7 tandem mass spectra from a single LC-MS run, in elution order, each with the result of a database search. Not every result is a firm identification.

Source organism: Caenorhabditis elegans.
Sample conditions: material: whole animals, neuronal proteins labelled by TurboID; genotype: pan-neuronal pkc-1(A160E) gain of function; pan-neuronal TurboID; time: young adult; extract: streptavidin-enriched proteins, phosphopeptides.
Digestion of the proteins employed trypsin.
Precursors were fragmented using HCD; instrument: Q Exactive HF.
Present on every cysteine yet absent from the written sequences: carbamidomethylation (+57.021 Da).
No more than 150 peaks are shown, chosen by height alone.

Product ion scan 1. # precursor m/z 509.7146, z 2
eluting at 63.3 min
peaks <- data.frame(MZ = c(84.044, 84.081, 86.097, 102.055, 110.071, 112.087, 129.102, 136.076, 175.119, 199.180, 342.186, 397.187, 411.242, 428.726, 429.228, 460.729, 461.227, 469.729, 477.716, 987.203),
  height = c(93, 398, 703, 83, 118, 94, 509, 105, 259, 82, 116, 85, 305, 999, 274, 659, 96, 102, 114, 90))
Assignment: no peptide assigned
Observed mass: 1017.415 Da

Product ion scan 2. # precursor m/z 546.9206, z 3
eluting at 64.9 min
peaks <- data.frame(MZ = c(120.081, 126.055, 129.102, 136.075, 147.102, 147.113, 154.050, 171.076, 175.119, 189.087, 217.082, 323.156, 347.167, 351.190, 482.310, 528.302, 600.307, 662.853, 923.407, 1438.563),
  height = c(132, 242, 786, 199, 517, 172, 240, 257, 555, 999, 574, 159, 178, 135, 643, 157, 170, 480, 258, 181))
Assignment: unassigned
Observed mass: 1637.740 Da

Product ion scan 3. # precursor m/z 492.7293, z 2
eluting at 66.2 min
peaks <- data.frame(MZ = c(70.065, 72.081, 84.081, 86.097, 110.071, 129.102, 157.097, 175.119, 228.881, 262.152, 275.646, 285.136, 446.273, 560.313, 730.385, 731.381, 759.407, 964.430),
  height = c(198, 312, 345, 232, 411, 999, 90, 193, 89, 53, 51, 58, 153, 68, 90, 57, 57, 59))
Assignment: GVS(+79.97)TNALSR (0.80); GVST(+79.97)NALSR (0.15)
Too few site-determining ions to place the modification firmly.
Protein: V-type proton ATPase catalytic subunit A (vha-13, Q9XW92)
Location: 110-118
Observed mass: 983.444 Da
Annotation for the first candidate: Imm-V 72.081, Imm-L/I 86.097, a2 129.102, b2 157.097, y1 175.119, y2 262.152, y4 446.273, y5 560.313, y7-H3PO4 730.385

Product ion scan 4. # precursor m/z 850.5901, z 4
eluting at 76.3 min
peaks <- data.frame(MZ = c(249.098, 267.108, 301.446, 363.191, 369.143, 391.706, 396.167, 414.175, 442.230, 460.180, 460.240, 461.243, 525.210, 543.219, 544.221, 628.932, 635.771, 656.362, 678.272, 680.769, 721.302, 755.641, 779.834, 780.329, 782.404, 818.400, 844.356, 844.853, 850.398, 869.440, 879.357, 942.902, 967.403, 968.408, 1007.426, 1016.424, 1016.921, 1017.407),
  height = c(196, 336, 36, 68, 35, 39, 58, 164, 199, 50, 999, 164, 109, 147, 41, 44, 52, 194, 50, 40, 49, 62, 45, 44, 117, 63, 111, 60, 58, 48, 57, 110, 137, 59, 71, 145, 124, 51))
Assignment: EHFEPEDDHSHVVESQEYS(+79.97)ASGS(+79.97)PVPSEK (0.50); EHFEPEDDHSHVVESQEY(+79.97)SASGS(+79.97)PVPSEK (0.25); EHFEPEDDHSHVVES(+79.97)QEYSASGS(+79.97)PVPSEK (0.05)
Too few site-determining ions to place the modification firmly.
Observed mass: 3398.331 Da
Annotation for the first candidate: b2-H2O 249.098, b2 267.108, y3 363.191, y8-H3PO4 2+ 391.706, b3-H2O 396.167, b3 414.175, y4-H2O 442.230, y4 460.240, y4 isotope 461.243, b4-H2O 525.210, b4 543.219, b4 isotope 544.221, y12-H3PO4 2+ 635.771, y6 656.362, b11 2+ 680.769, b12-H2O 2+ 721.302, b13 2+ 779.834, b13 2+ isotope 780.329, y8-H3PO4 782.404, b14 2+ 844.356, b14 2+ isotope 844.853, y9-H3PO4 869.440, b16-H2O 2+ 942.902, y9 967.403, y9 isotope 968.408, b17-H2O 2+ 1007.426, b17 2+ 1016.424, b17 2+ isotope 1016.921

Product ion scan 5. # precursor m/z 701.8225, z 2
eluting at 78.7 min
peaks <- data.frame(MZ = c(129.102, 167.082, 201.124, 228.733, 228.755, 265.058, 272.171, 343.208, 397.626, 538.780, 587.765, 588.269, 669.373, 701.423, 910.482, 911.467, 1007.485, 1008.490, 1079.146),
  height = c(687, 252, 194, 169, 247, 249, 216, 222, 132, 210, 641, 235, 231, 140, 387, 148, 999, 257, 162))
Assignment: DIPS(+79.97)PNENIAPR (0.90)
Modifications: phosphorylation on S4
Precursor error: +1.1 ppm
Protein: Structural maintenance of chromosomes protein 6 homolog smc-6 (smc-6, G5EG17)
Location: 5-16
Observed mass: 1401.630 Da
Annotation: a2 201.124, y2 272.171, y3 343.208, y10-H3PO4 2+ 538.780, y10 2+ 587.765, y10 2+ isotope 588.269, y8 910.482

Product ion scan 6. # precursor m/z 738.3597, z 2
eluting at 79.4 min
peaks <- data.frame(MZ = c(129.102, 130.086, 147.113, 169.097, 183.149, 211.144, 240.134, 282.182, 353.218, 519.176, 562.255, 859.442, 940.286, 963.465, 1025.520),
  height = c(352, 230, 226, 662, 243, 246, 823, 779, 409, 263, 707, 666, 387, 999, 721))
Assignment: LPAAPS(+79.97)PTNEASLK (0.90)
Modifications: phosphorylation on S6
Precursor error: -1.4 ppm
Protein: Histone H3-K79 methyltransferase (CELE_F39G3.3, O16274)
Location: 566-579
Observed mass: 1474.705 Da
Annotation: y1-H2O 129.102, y1-NH3 130.086, y1 147.113, int PA 169.097, a2 183.149, b2 211.144, int PAA 240.134, b3 282.182, b4 353.218, y10 2+ 562.255, y10-H3PO4 1025.520

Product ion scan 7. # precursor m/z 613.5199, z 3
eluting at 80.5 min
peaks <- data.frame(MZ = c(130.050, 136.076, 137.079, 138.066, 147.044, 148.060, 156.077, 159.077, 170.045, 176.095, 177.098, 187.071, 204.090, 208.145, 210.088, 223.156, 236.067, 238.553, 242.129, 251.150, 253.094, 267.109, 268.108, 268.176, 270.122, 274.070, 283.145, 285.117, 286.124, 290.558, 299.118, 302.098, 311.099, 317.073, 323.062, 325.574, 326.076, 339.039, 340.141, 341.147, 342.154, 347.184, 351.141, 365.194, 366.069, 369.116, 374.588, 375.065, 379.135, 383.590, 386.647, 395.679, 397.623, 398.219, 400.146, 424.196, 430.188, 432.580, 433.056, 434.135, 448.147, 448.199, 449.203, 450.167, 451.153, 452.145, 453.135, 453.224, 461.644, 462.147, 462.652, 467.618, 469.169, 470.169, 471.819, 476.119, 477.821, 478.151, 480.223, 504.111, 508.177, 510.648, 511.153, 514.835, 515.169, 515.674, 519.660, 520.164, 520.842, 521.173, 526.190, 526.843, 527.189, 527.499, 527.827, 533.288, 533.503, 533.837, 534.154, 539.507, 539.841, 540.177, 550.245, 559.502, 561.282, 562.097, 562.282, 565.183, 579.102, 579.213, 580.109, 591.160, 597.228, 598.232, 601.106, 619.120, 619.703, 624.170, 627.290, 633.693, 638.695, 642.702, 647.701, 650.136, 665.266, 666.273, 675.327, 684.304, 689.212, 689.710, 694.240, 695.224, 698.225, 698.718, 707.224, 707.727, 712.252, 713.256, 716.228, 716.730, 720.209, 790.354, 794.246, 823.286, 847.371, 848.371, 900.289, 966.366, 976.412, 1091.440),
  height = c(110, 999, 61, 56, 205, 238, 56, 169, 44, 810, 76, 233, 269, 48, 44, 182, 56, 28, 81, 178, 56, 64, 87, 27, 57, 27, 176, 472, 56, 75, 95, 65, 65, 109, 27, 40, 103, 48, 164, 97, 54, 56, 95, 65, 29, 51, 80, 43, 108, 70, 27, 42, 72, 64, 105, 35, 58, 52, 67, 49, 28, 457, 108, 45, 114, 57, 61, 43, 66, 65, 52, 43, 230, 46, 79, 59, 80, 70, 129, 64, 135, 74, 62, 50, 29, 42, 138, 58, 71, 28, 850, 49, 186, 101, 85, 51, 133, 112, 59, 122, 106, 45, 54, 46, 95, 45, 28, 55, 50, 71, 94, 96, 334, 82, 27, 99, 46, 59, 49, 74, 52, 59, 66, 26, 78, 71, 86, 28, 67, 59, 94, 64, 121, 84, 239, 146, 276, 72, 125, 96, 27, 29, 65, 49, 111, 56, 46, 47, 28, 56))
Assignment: no confident match
Observed mass: 1837.538 Da